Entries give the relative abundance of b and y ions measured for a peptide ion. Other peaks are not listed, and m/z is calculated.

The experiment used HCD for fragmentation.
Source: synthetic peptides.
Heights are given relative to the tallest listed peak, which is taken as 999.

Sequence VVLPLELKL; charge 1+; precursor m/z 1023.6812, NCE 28
• 199.1441 → 68 <b2>;
• 260.1969 → 59 <y2>;
• 312.2282 → 69 <b3>;
• 373.2809 → 65 <y3>;
• 409.2809 → 60 <b4>;
• 502.3235 → 70 <y4>;
• 522.3650 → 46 <b5>;
• 651.4076 → 545 <b6>;
• 712.4603 → 999 <y6>;
• 764.4916 → 318 <b7>;
• 825.5444 → 296 <y7>;
• 892.5866 → 101 <b8>;
• 924.6129 → 31 <y8>

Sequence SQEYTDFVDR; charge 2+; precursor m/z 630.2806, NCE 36
• 175.1190 → 647 <y1>;
• 216.0979 → 999 <b2>;
• 290.1459 → 121 <y2>;
• 345.1405 → 256 <b3>;
• 389.2143 → 129 <y3>;
• 508.2038 → 6 <b4>;
• 536.2827 → 832 <y4>;
• 651.3097 → 298 <y5>;
• 752.3574 → 608 <y6>;
• 915.4207 → 695 <y7>;
• 1044.4633 → 844 <y8>

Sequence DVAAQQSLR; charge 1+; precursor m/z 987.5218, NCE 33
• 175.1190 → 602 <y1>;
• 215.1026 → 192 <b2>;
• 286.1397 → 297 <b3>;
• 357.1768 → 307 <b4>;
• 485.2354 → 104 <b5>;
• 613.2940 → 101 <b6>;
• 773.4265 → 105 <y7>;
• 872.4948 → 999 <y8>

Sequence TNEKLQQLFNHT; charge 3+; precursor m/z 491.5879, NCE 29
• 120.0655 → 716 <y1>;
• 129.0659 → 320 <y2++>;
• 216.0979 → 557 <b2>;
• 257.1244 → 647 <y2>;
• 259.6215 → 77 <y4++>;
• 345.1405 → 129 <b3>;
• 357.6927 → 191 <b6++>;
• 371.1674 → 304 <y3>;
• 421.7220 → 129 <b7++>;
• 473.2354 → 75 <b4>;
• 518.2358 → 999 <y4>;
• 564.8116 → 298 <y9++>;
• 586.3195 → 157 <b5>;
• 629.3329 → 448 <y10++>;
• 631.3198 → 586 <y5>;
• 686.3544 → 502 <y11++>;
• 714.3781 → 216 <b6>;
• 759.3784 → 262 <y6>;
• 842.4366 → 174 <b7>;
• 887.4370 → 166 <y7>;
• 1000.5211 → 241 <y8>

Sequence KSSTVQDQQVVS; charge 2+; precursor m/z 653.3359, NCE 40
• 106.0499 → 304 <y1>;
• 205.1183 → 736 <y2>;
• 316.1741 → 159 <b6++>;
• 404.2140 → 211 <b4>;
• 437.7169 → 233 <b8++>;
• 501.7462 → 536 <b9++>;
• 503.2824 → 999 <b5>;
• 600.8146 → 182 <b11++>;
• 631.3409 → 550 <b6>;
• 746.3679 → 693 <b7>;
• 874.4265 → 764 <b8>;
• 1002.4850 → 922 <b9>;
• 1101.5535 → 282 <b10>

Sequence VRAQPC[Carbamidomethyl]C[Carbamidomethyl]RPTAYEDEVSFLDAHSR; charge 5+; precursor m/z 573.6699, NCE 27
• 175.1190 → 64 <y1>;
• 228.1399 → 31 <b4++>;
• 235.6271 → 33 <y4++>;
• 262.1510 → 73 <y2>;
• 276.6663 → 17 <b5++>;
• 293.1406 → 39 <y5++>;
• 344.5138 → 21 <y9+++>;
• 349.6826 → 173 <y6++>;
• 399.2099 → 93 <y3>;
• 423.2169 → 261 <y7++>;
• 455.2725 → 121 <b4>;
• 466.7329 → 869 <y8++>;
• 470.2470 → 210 <y4>;
• 514.7475 → 55 <b8++>;
• 516.2671 → 389 <y9++>;
• 563.2739 → 27 <b9++>;
• 568.9242 → 21 <b14+++>;
• 580.7884 → 129 <y10++>;
• 585.2739 → 382 <y5>;
• 613.7977 → 110 <b10++>;
• 638.3018 → 333 <y11++>;
• 649.3162 → 999 <b11++>;
• 698.3580 → 321 <y6>;
• 702.8231 → 86 <y12++>;
• 712.3559 → 29 <b6>;
• 718.3287 → 50 <y18+++>;
• 730.8479 → 736 <b12++>;
• 795.3692 → 337 <b13++>;
• 845.4265 → 124 <y7>;
• 852.8827 → 267 <b14++>;
• 917.4040 → 307 <b15++>;
• 918.9236 → 59 <y16++>;
• 932.4584 → 184 <y8>;
• 1031.5269 → 30 <y9>

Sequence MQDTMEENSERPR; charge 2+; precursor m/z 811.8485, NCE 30
• 175.1190 → 23 <y1>;
• 260.1064 → 99 <b2>;
• 272.1717 → 145 <y2>;
• 375.1333 → 57 <b3>;
• 428.2728 → 172 <y3>;
• 444.2201 → 65 <y7++>;
• 476.1810 → 51 <b4>;
• 607.2214 → 16 <b5>;
• 624.7855 → 999 <y10++>;
• 644.3475 → 19 <y5>;
• 682.2990 → 144 <y11++>;
• 746.3282 → 80 <y12++>;
• 758.3904 → 76 <y6>;
• 865.3066 → 21 <b7>;
• 887.4330 → 51 <y7>;
• 1016.4756 → 24 <y8>;
• 1351.5253 → 75 <b11>;
• 1363.5907 → 26 <y11>;
• 1448.5780 → 20 <b12>

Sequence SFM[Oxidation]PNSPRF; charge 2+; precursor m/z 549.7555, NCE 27
• 166.0863 → 5 <y1>;
• 235.1077 → 80 <b2>;
• 322.1874 → 4 <y2>;
• 359.1876 → 22 <y6++>;
• 382.1431 → 97 <b3>;
• 419.2401 → 36 <y3>;
• 432.7053 → 347 <y7++>;
• 467.2160 → 3 <b8++>;
• 479.1959 → 2 <b4>;
• 506.2722 → 30 <y4>;
• 593.2388 → 3 <b5>;
• 620.3151 → 26 <y5>;
• 680.2708 → 6 <b6>;
• 717.3679 → 999 <y6>;
• 864.4033 → 141 <y7>;
• 933.4247 → 1 <b8>

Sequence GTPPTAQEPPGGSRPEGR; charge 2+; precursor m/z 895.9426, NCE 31
• 175.1190 → 79 <y1>;
• 232.1404 → 319 <y2>;
• 458.2358 → 187 <y4>;
• 505.2623 → 534 <y10++>;
• 653.3253 → 62 <b7>;
• 768.3817 → 65 <y15++>;
• 782.3679 → 195 <b8>;
• 808.8868 → 405 <b17++>;
• 816.9081 → 999 <y16++>;
• 1009.5174 → 594 <y10>;
• 1535.7561 → 74 <y15>;
• 1559.7449 → 118 <b16>

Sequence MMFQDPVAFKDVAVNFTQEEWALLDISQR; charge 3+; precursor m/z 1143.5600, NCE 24
• 175.1190 → 118 <y1>;
• 263.0883 → 163 <b2>;
• 303.1775 → 176 <y2>;
• 390.2096 → 824 <y3>;
• 410.1566 → 99 <b3>;
• 503.2936 → 394 <y4>;
• 538.2152 → 98 <b4>;
• 551.3062 → 27 <y9++>;
• 618.3206 → 999 <y5>;
• 653.2422 → 335 <b5>;
• 655.7990 → 15 <b11++>;
• 705.3333 → 17 <b12++>;
• 731.4046 → 813 <y6>;
• 740.8518 → 31 <b13++>;
• 744.3781 → 48 <y12++>;
• 750.2949 → 34 <b6>;
• 790.3860 → 75 <b14++>;
• 794.9019 → 37 <y13++>;
• 844.4887 → 737 <y7>;
• 847.4075 → 72 <b15++>;
• 849.3633 → 137 <b7>;
• 868.4361 → 17 <y14++>;
• 915.5258 → 732 <y8>;
• 920.4005 → 131 <b8>;
• 920.9417 → 122 <b16++>;
• 925.4576 → 31 <y15++>;
• 971.4655 → 76 <b17++>;
• 1035.4948 → 45 <b18++>;
• 1067.4689 → 119 <b9>;
• 1100.0161 → 107 <b19++>;
• 1101.6051 → 526 <y9>;
• 1164.5374 → 140 <b20++>;
• 1181.6055 → 32 <y20++>;
• 1195.5638 → 21 <b10>;
• 1230.6477 → 282 <y10>;
• 1255.1398 → 29 <y21++>;
• 1257.5770 → 61 <b21++>;
• 1290.6583 → 44 <y22++>;
• 1293.0956 → 81 <b22++>;
• 1310.5908 → 28 <b11>;
• 1349.6377 → 82 <b23++>;
• 1359.6903 → 235 <y11>;
• 1388.7189 → 84 <y24++>;
• 1409.6592 → 87 <b12>;
• 1446.2323 → 24 <y25++>;
• 1480.6963 → 90 <b13>;
• 1487.7489 → 146 <y12>;
• 1579.7648 → 127 <b14>;
• 1588.7965 → 117 <y13>;
• 1693.8076 → 34 <b15>;
• 1735.8650 → 22 <y14>;
• 1849.9080 → 24 <y15>;
• 1941.9237 → 18 <b17>

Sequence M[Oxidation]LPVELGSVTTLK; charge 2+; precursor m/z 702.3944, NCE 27
• 147.1128 → 18 <y1>;
• 260.1969 → 8 <y2>;
• 261.1267 → 306 <b2>;
• 358.1795 → 23 <b3>;
• 361.2445 → 16 <y3>;
• 457.2479 → 27 <b4>;
• 462.2922 → 33 <y4>;
• 523.8082 → 3 <y10++>;
• 561.3607 → 13 <y5>;
• 572.3346 → 919 <y11++>;
• 586.2905 → 43 <b5>;
• 628.8766 → 23 <y12++>;
• 648.3926 → 25 <y6>;
• 699.3746 → 27 <b6>;
• 705.4141 → 175 <y7>;
• 756.3961 → 5 <b7>;
• 818.4982 → 126 <y8>;
• 947.5408 → 228 <y9>;
• 1046.6093 → 59 <y10>;
• 1143.6620 → 999 <y11>;
• 1256.7460 → 10 <y12>